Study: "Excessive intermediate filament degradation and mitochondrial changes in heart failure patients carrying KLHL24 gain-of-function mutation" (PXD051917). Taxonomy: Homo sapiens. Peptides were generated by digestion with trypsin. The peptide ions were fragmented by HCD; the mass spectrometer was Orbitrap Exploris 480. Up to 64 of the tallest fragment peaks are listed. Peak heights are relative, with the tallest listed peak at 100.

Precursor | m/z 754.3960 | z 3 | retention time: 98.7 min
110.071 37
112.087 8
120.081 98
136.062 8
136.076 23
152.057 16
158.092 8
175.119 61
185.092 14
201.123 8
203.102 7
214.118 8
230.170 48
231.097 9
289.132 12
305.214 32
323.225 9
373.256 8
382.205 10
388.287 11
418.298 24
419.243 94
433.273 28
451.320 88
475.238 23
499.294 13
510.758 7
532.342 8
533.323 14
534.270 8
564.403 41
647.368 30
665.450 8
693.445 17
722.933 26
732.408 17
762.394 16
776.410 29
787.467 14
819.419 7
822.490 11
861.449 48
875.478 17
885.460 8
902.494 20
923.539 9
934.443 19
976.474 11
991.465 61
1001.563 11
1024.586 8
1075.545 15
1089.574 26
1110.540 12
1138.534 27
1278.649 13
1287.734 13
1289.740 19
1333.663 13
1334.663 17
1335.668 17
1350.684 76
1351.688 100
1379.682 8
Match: (+304.21)-IDNDGDGFVTTEELK(+304.21)
Posterior probability: 0.99
Chemical formula: C86[13C]14H159N19[15N]4O35
Monoisotopic mass: 2260.1720 Da
Precursor mass error: -2.6 ppm
Explained intensity: 34%
Protein's organism: Homo sapiens
Assignments:
120.081  imm(F)
451.320  y1
991.465  b7
564.403  y2
305.214  cleaved tag
647.368  b3
1138.534  b8
418.298  b1
934.443  b6
693.445  y3
762.394  b4
533.323  b2
1110.540  a8
822.490  y4
923.539  y5
1024.586  y6
819.419  b5
Likely also present: (+304.21)-GHYTEGAELVDSVLDVVR (3+), giving y1 175.119, y3 373.256, b2 499.294, y7 787.467, y8 902.494, y9 1001.563